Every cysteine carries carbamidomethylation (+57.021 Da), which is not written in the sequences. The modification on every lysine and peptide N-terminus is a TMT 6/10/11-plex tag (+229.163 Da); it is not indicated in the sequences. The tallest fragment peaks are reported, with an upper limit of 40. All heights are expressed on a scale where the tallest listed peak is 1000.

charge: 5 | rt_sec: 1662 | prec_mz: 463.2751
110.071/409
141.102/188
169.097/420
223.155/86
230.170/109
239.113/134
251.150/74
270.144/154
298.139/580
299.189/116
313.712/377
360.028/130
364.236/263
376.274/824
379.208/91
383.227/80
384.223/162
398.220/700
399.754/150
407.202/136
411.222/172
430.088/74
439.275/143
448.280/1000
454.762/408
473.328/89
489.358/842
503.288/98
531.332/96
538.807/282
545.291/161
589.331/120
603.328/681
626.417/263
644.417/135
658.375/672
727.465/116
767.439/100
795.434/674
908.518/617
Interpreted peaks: 376.274 -> y1+ | 489.358 -> y2+ | 626.417 -> y3+ | 313.712 -> y3++ | 727.465 -> y4+ | 364.236 -> y4++ | 399.754 -> y5++ | 448.280 -> y6++ | 299.189 -> y6+++ | 545.291 -> b2+ | 658.375 -> b3+ | 795.434 -> b4+ | 398.220 -> b4++ | 908.518 -> b5+ | 454.762 -> b5++ | 503.288 -> b6++ | 538.807 -> b7++ | 603.328 -> b8++ | 439.275 -> y6-H2O++ | 767.439 -> a4+ | 141.102 -> int. PA-CO | 169.097 -> int. PA | 223.155 -> int. LH-CO | 239.113 -> int. TH | 251.150 -> int. LH | 270.144 -> int. PAT | 298.139 -> int. PAE | 407.202 -> int. PATH | 411.222 -> int. LPAE | 110.071 -> immonium H | 230.170 -> tag ion
Call: EWLHLPAEIVPATHIK
Assignment confidence: 99%
Alternative assignments: none found
Chemical formula: C104[13C]8H176N24[15N]2O26; Theoretical neutral mass: 2311.3458 Da; Intensity explained: 92%; Backbone bonds with an ion: 13 of 15; Taxon: Chaetomium thermophilum; Precursor neutral mass: 2311.339 Da

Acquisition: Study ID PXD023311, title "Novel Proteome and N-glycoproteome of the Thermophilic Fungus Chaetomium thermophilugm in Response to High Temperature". This sample is of Thermochaetoides thermophila origin. Experimental condition: strain: CGMCC 3.17990; material: mycelium; medium: CCM medium; time: 3 days growth; temperature: 30, 50 and 55 °C mixed in one TMT set; fraction: 14. Proteolytic enzyme: trypsin. The fragmentation method was HCD, and the measurements were made on Q Exactive Plus.